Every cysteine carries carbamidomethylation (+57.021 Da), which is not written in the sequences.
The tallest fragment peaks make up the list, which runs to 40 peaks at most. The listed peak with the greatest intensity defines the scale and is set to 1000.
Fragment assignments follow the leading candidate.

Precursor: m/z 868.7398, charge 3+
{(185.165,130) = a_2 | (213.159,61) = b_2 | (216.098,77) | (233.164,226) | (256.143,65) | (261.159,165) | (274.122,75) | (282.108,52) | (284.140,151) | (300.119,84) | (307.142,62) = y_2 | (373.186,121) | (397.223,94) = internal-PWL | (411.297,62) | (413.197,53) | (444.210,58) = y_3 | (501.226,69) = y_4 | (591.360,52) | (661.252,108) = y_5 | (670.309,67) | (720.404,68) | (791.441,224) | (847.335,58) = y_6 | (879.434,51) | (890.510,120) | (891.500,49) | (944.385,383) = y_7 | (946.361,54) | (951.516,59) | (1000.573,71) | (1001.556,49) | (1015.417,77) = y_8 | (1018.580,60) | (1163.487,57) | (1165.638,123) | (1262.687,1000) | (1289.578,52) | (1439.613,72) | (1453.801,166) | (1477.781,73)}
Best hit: VLNSQEPWLVEFFAPWCGHCK (probable, 90%)
Chemical formula: C121H170N30O31S2
Calculated mass: 2603.2090 Da
Precursor error: -4.4 ppm
Bond coverage: 8 of 20
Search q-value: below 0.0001
Taxon: Schistosoma mansoni
Order taken from the database: V1-L2, N3-F13, C20-K21

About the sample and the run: Organism of origin: Schistosoma mansoni. Experimental condition: material: male head; time: adult, 45 days after mouse infection; sex: male. The protein sample was treated with trypsin for digestion.